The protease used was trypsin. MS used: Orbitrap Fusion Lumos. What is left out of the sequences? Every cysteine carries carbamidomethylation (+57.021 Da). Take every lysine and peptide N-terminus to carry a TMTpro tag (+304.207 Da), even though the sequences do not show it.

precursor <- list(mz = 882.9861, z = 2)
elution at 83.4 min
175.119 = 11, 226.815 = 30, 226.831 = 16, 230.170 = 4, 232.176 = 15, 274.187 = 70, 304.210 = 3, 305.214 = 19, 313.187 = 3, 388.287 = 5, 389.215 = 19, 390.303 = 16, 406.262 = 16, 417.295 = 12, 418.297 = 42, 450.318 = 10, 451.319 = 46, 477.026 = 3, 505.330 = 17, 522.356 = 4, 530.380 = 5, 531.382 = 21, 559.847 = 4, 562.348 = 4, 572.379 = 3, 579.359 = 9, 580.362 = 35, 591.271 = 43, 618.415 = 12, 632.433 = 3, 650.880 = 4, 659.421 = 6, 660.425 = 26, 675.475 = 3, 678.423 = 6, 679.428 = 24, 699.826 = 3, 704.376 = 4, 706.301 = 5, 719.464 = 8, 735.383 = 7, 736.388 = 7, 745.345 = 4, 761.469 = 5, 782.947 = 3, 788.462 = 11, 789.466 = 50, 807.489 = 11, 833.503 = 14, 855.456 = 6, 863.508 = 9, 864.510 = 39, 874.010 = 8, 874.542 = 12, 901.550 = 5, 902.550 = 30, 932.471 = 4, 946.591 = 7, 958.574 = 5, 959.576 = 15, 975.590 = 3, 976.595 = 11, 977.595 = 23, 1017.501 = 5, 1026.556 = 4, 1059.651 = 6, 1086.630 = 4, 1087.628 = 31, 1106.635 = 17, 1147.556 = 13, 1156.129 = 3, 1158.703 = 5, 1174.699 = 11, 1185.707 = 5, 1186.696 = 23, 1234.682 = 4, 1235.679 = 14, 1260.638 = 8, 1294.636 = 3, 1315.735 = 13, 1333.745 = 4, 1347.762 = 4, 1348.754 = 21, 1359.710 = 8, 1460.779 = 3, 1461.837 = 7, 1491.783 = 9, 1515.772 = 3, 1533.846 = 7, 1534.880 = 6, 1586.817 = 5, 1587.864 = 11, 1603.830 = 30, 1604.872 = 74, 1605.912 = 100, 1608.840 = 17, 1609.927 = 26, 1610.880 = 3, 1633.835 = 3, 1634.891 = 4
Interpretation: TVLTNLLDSDDVR [very high]
PTMs: only the fixed ones
Chemical formula: C69[13C]7H130N18[15N]2O27
Calculated mass: 1763.9590 Da
Precursor mass error: -0.8 ppm
Backbone bonds with an ion: 11 of 12
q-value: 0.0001
What each peak is: 175.119 y_1, 274.187 y_2, 389.215 y_3, 591.271 y_5, 706.301 y_6, 932.471 y_8, 1147.556 y_10, 1260.638 y_11, 1359.710 y_12, 406.262 b_1, 505.330 b_2, 618.415 b_3, 719.464 b_4, 833.503 b_5, 946.591 b_6, 1174.699 b_8, 1491.783 b_11, 305.214 cleaved tag